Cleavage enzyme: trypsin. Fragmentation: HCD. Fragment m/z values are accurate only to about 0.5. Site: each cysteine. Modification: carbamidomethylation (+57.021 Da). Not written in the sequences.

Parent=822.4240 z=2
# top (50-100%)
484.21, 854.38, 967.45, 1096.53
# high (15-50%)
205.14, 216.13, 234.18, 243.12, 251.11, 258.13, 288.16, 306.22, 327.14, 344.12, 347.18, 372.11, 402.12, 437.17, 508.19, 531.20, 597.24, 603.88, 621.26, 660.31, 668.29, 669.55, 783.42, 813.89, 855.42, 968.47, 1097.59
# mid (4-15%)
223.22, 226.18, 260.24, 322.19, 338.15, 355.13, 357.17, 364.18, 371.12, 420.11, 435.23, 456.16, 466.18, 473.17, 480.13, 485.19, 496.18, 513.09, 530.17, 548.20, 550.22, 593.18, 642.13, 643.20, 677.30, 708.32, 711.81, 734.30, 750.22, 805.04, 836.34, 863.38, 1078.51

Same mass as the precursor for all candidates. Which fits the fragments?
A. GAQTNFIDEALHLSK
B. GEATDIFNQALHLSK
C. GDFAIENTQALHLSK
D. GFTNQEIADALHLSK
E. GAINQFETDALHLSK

Option D. Matches (b and y ions) = 6 for A, 9 for B, 5 for C, 15 for D and 6 for E.

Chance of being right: 99%
Peak labels: 205.14 [b2+], 234.18 [y2+], 288.16 [b3-H2O+], 306.22 [b3+], 347.18 [y3+], 402.12 [b4-H2O+], 420.11 [b4+], 466.18 [y4-H2O+], 484.21 [y4+], 485.19 [y4+ 13C], 530.17 [b5-H2O+], 531.20 [b5-NH3+], 548.20 [b5+], 597.24 [y5+], 668.29 [y6+], 677.30 [b6+], 783.42 [y7+], 854.38 [y8+], 855.42 [y8+ 13C], 967.45 [y9+], 968.47 [y9+ 13C], 1078.51 [y10-H2O+], 1096.53 [y10+], 1097.59 [y10+ 13C]